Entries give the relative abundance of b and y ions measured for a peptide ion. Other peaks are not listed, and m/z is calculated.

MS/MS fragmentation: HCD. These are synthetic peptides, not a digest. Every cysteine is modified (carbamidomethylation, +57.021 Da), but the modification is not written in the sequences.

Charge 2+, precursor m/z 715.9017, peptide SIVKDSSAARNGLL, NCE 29
132.102; 5 (y(1)) | 201.123; 66 (b(2)) | 300.192; 18 (b(3))
543.314; 16 (b(5)) | 566.309; 72 (y(11)^2+) | 572.352; 10 (y(5))
593.812; 13 (b(12)^2+) | 615.844; 77 (y(12)^2+) | 630.346; 7 (b(6))
643.389; 13 (y(6)) | 650.354; 27 (b(13)^2+) | 672.386; 9 (y(13)^2+)
714.426; 11 (y(7)) | 801.458; 19 (y(8)) | 888.490; 51 (y(9))
1003.517; 100 (y(10)) | 1131.612; 53 (y(11)) | 1186.617; 6 (b(12))
1230.680; 23 (y(12))

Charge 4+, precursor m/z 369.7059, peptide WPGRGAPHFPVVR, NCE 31
175.119; 19 (y(1)) | 235.658; 22 (y(4)^2+) | 274.187; 10 (y(2))
309.192; 2 (y(5)^2+) | 336.172; 2 (b(9)^3+) | 361.690; 1 (b(7)^2+)
373.256; 14 (y(3)) | 377.722; 1 (y(6)^2+) | 430.220; 2 (b(8)^2+)
430.579; 4 (y(12)^3+) | 470.309; 100 (y(4)) | 617.377; 15 (y(5))
645.365; 7 (y(12)^2+) | 722.373; 1 (b(7)) | 754.436; 1 (y(6))

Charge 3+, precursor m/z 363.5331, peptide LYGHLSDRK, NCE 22
147.113; 3 (y(1)) | 277.155; 2 (b(2)) | 303.214; 2 (y(2))
309.682; 2 (y(5)^2+) | 378.212; 14 (y(6)^2+) | 406.722; 47 (y(7)^2+)
471.235; 6 (b(4)) | 488.254; 100 (y(8)^2+) | 505.273; 7 (y(4))
618.357; 6 (y(5))

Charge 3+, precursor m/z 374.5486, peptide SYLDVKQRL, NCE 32
132.102; 50 (y(1)) | 251.103; 13 (b(2)) | 272.682; 24 (y(4)^2+)
288.203; 10 (y(2)) | 322.216; 48 (y(5)^2+) | 379.730; 42 (y(6)^2+)
416.262; 78 (y(3)) | 436.272; 27 (y(7)^2+) | 544.357; 100 (y(4))
643.425; 56 (y(5)) | 758.452; 72 (y(6)) | 871.536; 7 (y(7))

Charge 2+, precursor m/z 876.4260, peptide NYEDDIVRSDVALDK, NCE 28
147.113; 51 (y(1)) | 262.140; 100 (y(2)) | 278.114; 36 (b(2))
375.224; 75 (y(3)) | 407.156; 17 (b(3)) | 446.261; 41 (y(4))
522.183; 7 (b(4)) | 545.329; 43 (y(5)) | 558.325; 9 (y(10)^2+)
604.265; 17 (b(10)^2+) | 615.838; 40 (y(11)^2+) | 637.210; 15 (b(5))
653.799; 9 (b(11)^2+) | 673.352; 26 (y(12)^2+) | 689.318; 14 (b(12)^2+)
737.873; 34 (y(13)^2+) | 747.388; 11 (y(7)) | 819.404; 25 (y(14)^2+)
903.489; 17 (y(8)) | 1002.558; 11 (y(9)) | 1005.464; 13 (b(8))
1115.642; 15 (y(10)) | 1207.523; 71 (b(10)) | 1230.669; 11 (y(11))
1306.591; 36 (b(11)) | 1345.696; 20 (y(12)) | 1377.628; 54 (b(12))
1474.738; 25 (y(13)) | 1490.712; 66 (b(13)) | 1605.739; 48 (b(14))

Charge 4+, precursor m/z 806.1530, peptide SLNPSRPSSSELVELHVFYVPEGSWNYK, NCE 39
147.113; 55 (y(1)) | 201.123; 92 (b(2)) | 310.176; 41 (y(2))
315.166; 13 (b(3)) | 424.219; 41 (y(3)) | 490.727; 40 (y(8)^2+)
571.775; 9 (b(11)^2+) | 610.298; 26 (y(4)) | 628.318; 17 (b(12)^2+)
677.852; 13 (b(13)^2+) | 697.330; 12 (y(5)) | 742.373; 28 (b(14)^2+)
754.352; 68 (y(6)) | 867.444; 36 (b(16)^2+) | 883.394; 27 (y(7))
916.979; 23 (b(17)^2+) | 980.447; 100 (y(8)) | 990.513; 18 (b(18)^2+)
1389.647; 15 (y(11)) | 1483.739; 17 (b(14)) | 1596.823; 37 (b(15))

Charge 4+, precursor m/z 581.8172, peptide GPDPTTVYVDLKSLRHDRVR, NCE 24
155.081; 12 (b(2)) | 175.119; 1 (y(1)) | 215.648; 1 (y(3)^2+)
270.108; 38 (b(3)) | 367.161; 1 (b(4)) | 427.262; 9 (y(10)^3+)
430.288; 1 (y(3)) | 465.604; 1 (y(11)^3+) | 468.209; 1 (b(5))
498.627; 1 (y(12)^3+) | 519.799; 2 (y(8)^2+) | 548.298; 1 (b(15)^3+)
552.981; 5 (y(13)^3+) | 569.257; 1 (b(6)) | 583.847; 1 (y(9)^2+)
586.004; 5 (y(14)^3+) | 619.687; 8 (y(15)^3+) | 632.327; 1 (b(17)^3+)
640.389; 3 (y(10)^2+) | 653.369; 11 (y(16)^3+) | 668.325; 1 (b(7))
685.720; 100 (y(17)^3+) | 697.902; 2 (y(11)^2+) | 724.062; 41 (y(18)^3+)
747.437; 3 (y(12)^2+) | 828.968; 5 (y(13)^2+) | 878.502; 2 (y(14)^2+)
929.026; 3 (y(15)^2+) | 979.550; 2 (y(16)^2+) | 1045.484; 1 (b(10))

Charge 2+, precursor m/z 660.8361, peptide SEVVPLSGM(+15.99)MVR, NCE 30
175.119; 4 (y(1)) | 217.082; 55 (b(2)) | 316.150; 73 (b(3))
415.219; 7 (b(4)) | 453.730; 31 (y(8)^2+) | 503.265; 3 (y(9)^2+)
609.285; 3 (y(5)) | 696.317; 12 (y(6)) | 809.401; 6 (y(7))
906.454; 100 (y(8)) | 1005.522; 9 (y(9)) | 1104.590; 2 (y(10))

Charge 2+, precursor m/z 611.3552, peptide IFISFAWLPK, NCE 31
147.113; 40 (y(1)) | 244.166; 68 (y(2)) | 261.160; 100 (b(2))
357.250; 21 (y(3)) | 543.329; 9 (y(4)) | 614.366; 22 (y(5))
761.434; 29 (y(6)) | 848.466; 61 (y(7)) | 961.551; 68 (y(8))
1108.619; 18 (y(9))